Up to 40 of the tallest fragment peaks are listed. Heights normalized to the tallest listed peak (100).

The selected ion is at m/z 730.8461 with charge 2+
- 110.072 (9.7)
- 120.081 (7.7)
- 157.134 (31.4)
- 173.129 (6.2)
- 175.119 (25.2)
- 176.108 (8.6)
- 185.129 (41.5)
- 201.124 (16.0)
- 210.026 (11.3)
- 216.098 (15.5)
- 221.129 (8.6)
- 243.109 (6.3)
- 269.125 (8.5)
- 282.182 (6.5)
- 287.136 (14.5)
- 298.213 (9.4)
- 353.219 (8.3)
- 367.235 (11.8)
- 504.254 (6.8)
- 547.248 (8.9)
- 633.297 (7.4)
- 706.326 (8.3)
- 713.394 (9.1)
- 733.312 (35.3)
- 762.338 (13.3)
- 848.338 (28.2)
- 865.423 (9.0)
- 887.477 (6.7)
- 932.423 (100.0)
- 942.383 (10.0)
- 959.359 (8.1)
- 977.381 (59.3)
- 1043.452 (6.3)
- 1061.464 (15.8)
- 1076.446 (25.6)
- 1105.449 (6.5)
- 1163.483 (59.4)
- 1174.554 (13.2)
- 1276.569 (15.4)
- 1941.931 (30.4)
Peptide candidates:
  SAGALEPEGGWSSGR (confidence 0.90)
Mods: none; Monoisotopic mass: 1459.6692 Da; Error: +5.8 ppm; Share of listed intensity explained: 28%; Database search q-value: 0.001; Organism: Streptomyces rimosus; Observed mass: 1459.678 Da; Order not fixed by the main ion series: S1-G3, P7-E8, G9-G14
Assigned peaks:
- 110.072 (9.7) <?>
- 120.081 (7.7) <?>
- 157.134 (31.4) <?>
- 173.129 (6.2) <?>
- 175.119 (25.2) <y1>
- 176.108 (8.6) <?>
- 185.129 (41.5) <?>
- 201.124 (16.0) <?>
- 210.026 (11.3) <?>
- 216.098 (15.5) <b3>
- 221.129 (8.6) <?>
- 243.109 (6.3) <?>
- 269.125 (8.5) <b4-H2O>
- 282.182 (6.5) <?>
- 287.136 (14.5) <b4>
- 298.213 (9.4) <?>
- 353.219 (8.3) <?>
- 367.235 (11.8) <?>
- 504.254 (6.8) <?>
- 547.248 (8.9) <?>
- 633.297 (7.4) <?>
- 706.326 (8.3) <y7>
- 713.394 (9.1) <?>
- 733.312 (35.3) <?>
- 762.338 (13.3) <?>
- 848.338 (28.2) <?>
- 865.423 (9.0) <?>
- 887.477 (6.7) <?>
- 932.423 (100.0) <y9>
- 942.383 (10.0) <?>
- 959.359 (8.1) <?>
- 977.381 (59.3) <?>
- 1043.452 (6.3) <y10-H2O>
- 1061.464 (15.8) <y10>
- 1076.446 (25.6) <?>
- 1105.449 (6.5) <?>
- 1163.483 (59.4) <?>
- 1174.554 (13.2) <y11>
- 1276.569 (15.4) <?>
- 1941.931 (30.4) <?>
Apparently also in the isolation window: ALLSVEDGEEQDR, 2+, precursor 730.85. Ions: 185.129 (b2) | 298.213 (b3) | 547.248 (y4) | 733.312 (y6) | 848.338 (y7) | 977.381 (y8) | 1076.446 (y9) | 1163.483 (y10) | 1276.569 (y11)

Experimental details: Taxon: Streptomyces rimosus subsp. rimosus. Sample details: material: cells. The digesting enzyme was trypsin. Acquisition was done on Q Exactive HF. The peak lists were processed by MaxQuant, which moves fragments of known charge to their 1+ m/z.